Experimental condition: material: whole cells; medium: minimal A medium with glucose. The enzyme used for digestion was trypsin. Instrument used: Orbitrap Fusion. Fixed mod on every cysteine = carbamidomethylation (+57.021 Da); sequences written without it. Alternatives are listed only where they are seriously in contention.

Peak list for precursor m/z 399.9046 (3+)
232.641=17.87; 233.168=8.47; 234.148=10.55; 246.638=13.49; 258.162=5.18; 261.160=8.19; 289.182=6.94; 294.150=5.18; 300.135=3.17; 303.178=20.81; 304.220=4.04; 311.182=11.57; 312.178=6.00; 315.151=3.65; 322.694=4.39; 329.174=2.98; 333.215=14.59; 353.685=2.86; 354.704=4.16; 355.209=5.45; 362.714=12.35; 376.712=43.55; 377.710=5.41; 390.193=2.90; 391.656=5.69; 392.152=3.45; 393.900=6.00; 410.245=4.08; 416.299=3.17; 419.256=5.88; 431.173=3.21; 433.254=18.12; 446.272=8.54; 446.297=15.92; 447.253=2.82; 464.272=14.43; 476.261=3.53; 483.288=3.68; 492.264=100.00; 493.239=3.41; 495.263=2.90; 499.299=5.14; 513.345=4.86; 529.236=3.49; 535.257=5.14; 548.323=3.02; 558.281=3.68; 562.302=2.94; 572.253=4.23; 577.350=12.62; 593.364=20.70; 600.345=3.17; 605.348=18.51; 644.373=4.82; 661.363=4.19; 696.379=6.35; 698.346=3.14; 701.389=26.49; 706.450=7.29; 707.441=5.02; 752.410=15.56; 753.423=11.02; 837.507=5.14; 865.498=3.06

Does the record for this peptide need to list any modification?
None to report.

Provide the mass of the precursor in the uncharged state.
The value is 1196.692 Da, the product of (m/z − 1.00728) and 3.

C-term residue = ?
It is lysine (K).

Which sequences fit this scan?
* RTPHIFIVSK	90%

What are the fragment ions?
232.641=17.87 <?>; 233.168=8.47 <?>; 234.148=10.55 <y2>; 246.638=13.49 <b4^2+>; 258.162=5.18 <?>; 261.160=8.19 <internal IF>; 289.182=6.94 <?>; 294.150=5.18 <?>; 300.135=3.17 <?>; 303.178=20.81 <b5^2+>; 304.220=4.04 <?>; 311.182=11.57 <?>; 312.178=6.00 <?>; 315.151=3.65 <?>; 322.694=4.39 <?>; 329.174=2.98 <?>; 333.215=14.59 <y3>; 353.685=2.86 <?>; 354.704=4.16 <?>; 355.209=5.45 <b3>; 362.714=12.35 <?>; 376.712=43.55 <b6^2+>; 377.710=5.41 <?>; 390.193=2.90 <?>; 391.656=5.69 <?>; 392.152=3.45 <?>; 393.900=6.00 <prec-H2O^3+>; 410.245=4.08 <?>; 416.299=3.17 <?>; 419.256=5.88 <?>; 431.173=3.21 <?>; 433.254=18.12 <b7^2+>; 446.272=8.54 <?>; 446.297=15.92 <y4>; 447.253=2.82 <?>; 464.272=14.43 <a4>; 476.261=3.53 <?>; 483.288=3.68 <?>; 492.264=100.00 <b4>; 493.239=3.41 <?>; 495.263=2.90 <?>; 499.299=5.14 <?>; 513.345=4.86 <?>; 529.236=3.49 <?>; 535.257=5.14 <?>; 548.323=3.02 <?>; 558.281=3.68 <?>; 562.302=2.94 <?>; 572.253=4.23 <?>; 577.350=12.62 <?>; 593.364=20.70 <y5>; 600.345=3.17 <?>; 605.348=18.51 <b5>; 644.373=4.82 <?>; 661.363=4.19 <?>; 696.379=6.35 <?>; 698.346=3.14 <?>; 701.389=26.49 <?>; 706.450=7.29 <y6>; 707.441=5.02 <?>; 752.410=15.56 <b6>; 753.423=11.02 <?>; 837.507=5.14 <a7>; 865.498=3.06 <b7>

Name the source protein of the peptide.
Peroxiredoxin (SAMN02927916_4089, A0ABY0M1R1, Flavobacterium anhuiense), residues 136 to 145 (not unique: other genes encoding it, 2).

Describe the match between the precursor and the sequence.
Referenced to the computed m/z of 399.9083, the error is -9.2 ppm.

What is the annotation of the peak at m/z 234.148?
The peak at m/z 234.148 comes from y2, that is, the last 2 residues (SK), charge 1+.